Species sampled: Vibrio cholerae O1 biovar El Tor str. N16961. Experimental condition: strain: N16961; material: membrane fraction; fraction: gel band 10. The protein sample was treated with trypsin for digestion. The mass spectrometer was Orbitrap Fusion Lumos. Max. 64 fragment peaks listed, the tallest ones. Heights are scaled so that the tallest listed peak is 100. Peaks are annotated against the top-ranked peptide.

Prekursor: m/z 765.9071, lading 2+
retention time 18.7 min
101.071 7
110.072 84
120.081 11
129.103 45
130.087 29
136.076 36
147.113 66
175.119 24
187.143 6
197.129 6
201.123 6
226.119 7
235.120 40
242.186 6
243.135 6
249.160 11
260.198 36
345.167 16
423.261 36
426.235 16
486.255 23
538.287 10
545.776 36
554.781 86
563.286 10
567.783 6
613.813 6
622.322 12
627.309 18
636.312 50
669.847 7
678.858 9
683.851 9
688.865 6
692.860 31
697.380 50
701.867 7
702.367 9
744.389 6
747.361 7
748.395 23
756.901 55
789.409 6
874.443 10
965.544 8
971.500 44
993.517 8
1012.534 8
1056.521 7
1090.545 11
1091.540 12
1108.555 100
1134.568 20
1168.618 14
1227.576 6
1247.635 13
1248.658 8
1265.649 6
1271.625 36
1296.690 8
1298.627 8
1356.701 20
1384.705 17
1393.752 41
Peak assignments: 147.113 [y1 +K], 260.198 [y2 +L], 423.261 [y3 +Y], 538.287 [y4 +D], 1012.534 [y8], 1296.690 [y10 +QR], 1393.752 [y11 +P], 697.380 [y11^2+], 235.120 [b2 +HP], 993.517 [b8], 1108.555 [b9 +D], 554.781 [b9^2+], 1271.625 [b10 +Y], 636.312 [b10^2+], 1384.705 [b11 +L], 692.860 [b11^2+], 129.103 [y1-18], 130.087 [y1-17], 242.186 [y2-18], 688.865 [y11-17^2+], 345.167 [b3-18], 1090.545 [b9-18], 1091.540 [b9-17], 545.776 [b9-18^2+], 627.309 [b10-18^2+], 683.851 [b11-18^2+], 1356.701 [a11], 756.901 [p-18^2+], 226.119 [int. PQ], 101.071 [imm(Q)], 110.072 [imm(H)], 136.076 [imm(Y)]
Leading candidate: HPQRPYTLDYLK [99%]
Mods: none
Calculated monoisotopic mass: 1529.7991 Da
Backbone bonds with an ion: 7 of 11
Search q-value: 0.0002
From protein: Acetyl-coenzyme A carboxylase carboxyl transferase subunit alpha (accA, Q9KPW8)
Organism: Vibrio cholerae